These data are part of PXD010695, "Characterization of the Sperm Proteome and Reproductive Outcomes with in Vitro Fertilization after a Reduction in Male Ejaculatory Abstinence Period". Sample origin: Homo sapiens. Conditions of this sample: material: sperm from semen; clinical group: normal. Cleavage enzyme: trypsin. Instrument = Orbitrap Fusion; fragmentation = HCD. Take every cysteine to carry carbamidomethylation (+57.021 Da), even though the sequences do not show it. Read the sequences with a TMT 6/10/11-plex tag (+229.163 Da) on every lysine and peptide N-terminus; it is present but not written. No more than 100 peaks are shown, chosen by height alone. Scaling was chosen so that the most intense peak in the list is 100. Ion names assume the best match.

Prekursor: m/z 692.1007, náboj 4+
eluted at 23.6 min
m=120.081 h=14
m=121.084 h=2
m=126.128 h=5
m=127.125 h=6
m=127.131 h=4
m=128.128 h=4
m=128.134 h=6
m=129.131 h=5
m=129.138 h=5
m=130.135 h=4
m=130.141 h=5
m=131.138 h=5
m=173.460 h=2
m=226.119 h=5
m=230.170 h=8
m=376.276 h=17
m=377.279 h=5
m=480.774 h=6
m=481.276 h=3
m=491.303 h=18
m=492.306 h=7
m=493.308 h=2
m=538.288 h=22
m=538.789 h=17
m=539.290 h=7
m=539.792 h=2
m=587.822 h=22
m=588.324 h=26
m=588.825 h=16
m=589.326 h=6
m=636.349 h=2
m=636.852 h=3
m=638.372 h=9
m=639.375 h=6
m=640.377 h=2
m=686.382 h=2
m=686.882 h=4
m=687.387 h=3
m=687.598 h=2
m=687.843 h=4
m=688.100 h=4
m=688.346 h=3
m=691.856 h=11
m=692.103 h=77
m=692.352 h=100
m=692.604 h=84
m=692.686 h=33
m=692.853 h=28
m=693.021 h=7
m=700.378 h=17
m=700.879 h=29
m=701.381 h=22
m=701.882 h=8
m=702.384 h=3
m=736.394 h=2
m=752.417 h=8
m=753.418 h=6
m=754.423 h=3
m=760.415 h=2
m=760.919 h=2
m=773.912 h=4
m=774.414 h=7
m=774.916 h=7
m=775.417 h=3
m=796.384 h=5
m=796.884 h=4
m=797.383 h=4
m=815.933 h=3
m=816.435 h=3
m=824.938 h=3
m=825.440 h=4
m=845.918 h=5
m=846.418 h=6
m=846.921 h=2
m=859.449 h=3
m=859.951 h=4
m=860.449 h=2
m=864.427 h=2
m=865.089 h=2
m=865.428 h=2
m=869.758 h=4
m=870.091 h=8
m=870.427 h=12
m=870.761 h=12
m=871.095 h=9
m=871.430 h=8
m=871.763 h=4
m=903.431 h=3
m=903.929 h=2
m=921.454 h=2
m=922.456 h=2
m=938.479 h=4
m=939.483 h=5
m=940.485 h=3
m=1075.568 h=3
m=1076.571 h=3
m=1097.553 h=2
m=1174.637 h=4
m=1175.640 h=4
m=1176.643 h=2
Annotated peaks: none
Rank 1: no confident match
Measured neutral mass: 2764.374 Da